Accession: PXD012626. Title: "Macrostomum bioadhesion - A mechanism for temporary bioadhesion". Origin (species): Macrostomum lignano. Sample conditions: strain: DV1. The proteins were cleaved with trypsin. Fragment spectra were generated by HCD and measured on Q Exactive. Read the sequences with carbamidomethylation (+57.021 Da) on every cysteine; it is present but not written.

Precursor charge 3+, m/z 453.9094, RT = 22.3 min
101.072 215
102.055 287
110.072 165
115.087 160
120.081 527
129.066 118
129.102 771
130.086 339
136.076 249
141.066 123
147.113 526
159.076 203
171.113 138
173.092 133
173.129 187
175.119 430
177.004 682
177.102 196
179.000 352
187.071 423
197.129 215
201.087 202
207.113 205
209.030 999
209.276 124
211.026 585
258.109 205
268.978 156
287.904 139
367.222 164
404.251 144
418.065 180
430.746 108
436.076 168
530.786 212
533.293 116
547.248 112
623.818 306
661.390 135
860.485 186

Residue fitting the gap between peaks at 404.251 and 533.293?
Taking the difference yields 129.042, in agreement with glutamate (E), residue mass 129.043.

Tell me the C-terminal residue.
It is lysine (K).

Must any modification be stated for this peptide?
Negative.

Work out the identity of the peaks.
imm(Q) = 101.072; imm(E) = 102.055; y(1)-H2O = 129.102; y(1)-NH3 = 130.086; y(1) = 147.113; b(2) = 171.113; GEA internal = 258.109; y(4) = 404.251; y(8)^2 = 430.746; y(10)^2 = 530.786; y(5) = 533.293; y(12)^2 = 623.818; y(6) = 661.390; y(8) = 860.485

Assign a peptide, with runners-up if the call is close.
IGEAEAQKESGIK [confident]

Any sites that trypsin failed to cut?
The count is 1, after K8.

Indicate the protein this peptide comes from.
PHB domain-containing protein (A0A1I8GQF9), residues 1052 to 1064; number of other genes with the same peptide: 7.

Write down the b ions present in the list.
b2.